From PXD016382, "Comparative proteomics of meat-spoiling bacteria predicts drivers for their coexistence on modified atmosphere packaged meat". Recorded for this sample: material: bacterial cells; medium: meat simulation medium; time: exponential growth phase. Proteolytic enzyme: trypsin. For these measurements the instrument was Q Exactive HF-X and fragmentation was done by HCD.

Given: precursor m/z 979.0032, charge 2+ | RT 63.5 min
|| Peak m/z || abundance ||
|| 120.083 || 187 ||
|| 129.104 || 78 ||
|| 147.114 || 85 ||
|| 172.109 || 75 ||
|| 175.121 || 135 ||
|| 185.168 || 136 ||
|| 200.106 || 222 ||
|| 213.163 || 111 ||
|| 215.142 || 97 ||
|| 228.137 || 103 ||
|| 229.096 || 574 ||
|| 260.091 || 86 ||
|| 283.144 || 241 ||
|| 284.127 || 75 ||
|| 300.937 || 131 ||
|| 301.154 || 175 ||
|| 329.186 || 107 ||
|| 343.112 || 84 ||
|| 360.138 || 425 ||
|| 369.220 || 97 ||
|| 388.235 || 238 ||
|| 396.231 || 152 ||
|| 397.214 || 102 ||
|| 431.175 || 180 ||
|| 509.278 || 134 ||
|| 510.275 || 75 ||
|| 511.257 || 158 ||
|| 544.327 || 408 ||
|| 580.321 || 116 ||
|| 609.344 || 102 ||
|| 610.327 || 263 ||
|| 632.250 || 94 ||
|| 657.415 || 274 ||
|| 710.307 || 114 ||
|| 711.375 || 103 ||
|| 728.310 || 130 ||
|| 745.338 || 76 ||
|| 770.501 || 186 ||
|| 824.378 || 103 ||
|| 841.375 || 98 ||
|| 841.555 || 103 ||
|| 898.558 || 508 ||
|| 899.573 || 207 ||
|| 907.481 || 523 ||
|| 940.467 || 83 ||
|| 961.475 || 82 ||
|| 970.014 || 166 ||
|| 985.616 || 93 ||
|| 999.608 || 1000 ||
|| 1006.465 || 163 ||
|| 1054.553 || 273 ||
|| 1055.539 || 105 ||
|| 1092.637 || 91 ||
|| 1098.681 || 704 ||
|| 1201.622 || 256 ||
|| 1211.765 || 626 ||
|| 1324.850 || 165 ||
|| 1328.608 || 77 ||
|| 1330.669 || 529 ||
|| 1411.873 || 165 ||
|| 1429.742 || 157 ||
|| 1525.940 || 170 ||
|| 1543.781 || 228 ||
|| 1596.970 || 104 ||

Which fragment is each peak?
147.114 y1 +K | 509.278 y5 | 580.321 y6 +A | 907.481 y9 +PVM | 1054.553 y10 +F | 1201.622 y11 +F | 1330.669 y12 +E | 1429.742 y13 +V | 1543.781 y14 +N | 200.106 b2 +QA | 301.154 b3 +T | 129.104 y1-H2O | 283.144 b3-H2O | 284.127 b3-NH3 | 396.231 b4-H2O | 397.214 b4-NH3 | 510.275 b5-H2O | 511.257 b5-NH3 | 609.344 b6-H2O | 610.327 b6-NH3 | 172.109 a2 | 970.014 precursor-H2O 2+ | 329.186 TIN internal | 120.083 imm F

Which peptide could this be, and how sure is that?
QATINVEFFPVMAGSAFK
Reliability: 90%
Another precursor seems to contribute: NNMANSLLVTGAILGVNVR, charge 2, m/z 978.56; its peaks: 175.121 y1 | 229.096 b2 | 360.138 b3 | 388.235 y3 | 431.175 b4 | 544.327 y5 | 632.250 b6 | 657.415 y6 | 745.338 b7 | 770.501 y7 | 898.558 y9 | 999.608 y10 | 1098.681 y11 | 1211.765 y12 | 1324.850 y13 | 1411.873 y14 | 1596.970 y16